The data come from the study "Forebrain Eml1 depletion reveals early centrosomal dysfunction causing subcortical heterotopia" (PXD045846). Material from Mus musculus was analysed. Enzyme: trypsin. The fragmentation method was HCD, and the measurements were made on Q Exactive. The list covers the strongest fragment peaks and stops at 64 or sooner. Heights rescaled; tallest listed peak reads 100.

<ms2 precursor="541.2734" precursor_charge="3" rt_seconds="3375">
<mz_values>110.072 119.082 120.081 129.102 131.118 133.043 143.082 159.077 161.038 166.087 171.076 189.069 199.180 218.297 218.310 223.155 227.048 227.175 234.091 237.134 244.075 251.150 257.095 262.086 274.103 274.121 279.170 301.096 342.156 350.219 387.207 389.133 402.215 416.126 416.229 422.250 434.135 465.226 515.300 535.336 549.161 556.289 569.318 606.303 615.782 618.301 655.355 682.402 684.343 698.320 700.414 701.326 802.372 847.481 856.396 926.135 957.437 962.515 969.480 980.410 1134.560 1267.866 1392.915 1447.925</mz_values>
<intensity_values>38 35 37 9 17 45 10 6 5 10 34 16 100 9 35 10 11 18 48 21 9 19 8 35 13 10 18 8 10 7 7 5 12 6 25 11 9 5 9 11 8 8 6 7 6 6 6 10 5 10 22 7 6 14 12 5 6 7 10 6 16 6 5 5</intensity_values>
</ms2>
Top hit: LLC(+57.02)TGDDFGKVHLF
Match probability: 99%
Mods: carbamidomethylation on C3; Elemental formula: C74H112N18O21S; Calculated mass: 1620.7970 Da; Matched intensity: 45%; Backbone bonds with an ion: 10 of 13; Species: Mus musculus; Observed mass: 1620.798 Da; Cleavage: one end was not made by the enzyme; Stretches of unproven order: G5-D6, G9-K10
Labelled peaks: 110.072 = H immonium | 120.081 = F immonium | 133.043 = C(cam) immonium | 166.087 = y1 | 199.180 = a2 | 227.175 = b2 | 274.103 = internal-TGD | 279.170 = y2 | 350.219 = internal-VHL | 387.207 = b3 | 389.133 = internal-TGDD | 416.229 = y3 | 422.250 = internal-GKVH | 434.135 = internal-C(+57.02)TGD | 515.300 = y4 | 618.301 = y11(2+) | 698.320 = y12(2+) | 700.414 = y6 | 847.481 = y7 | 962.515 = y8 | 1134.560 = y10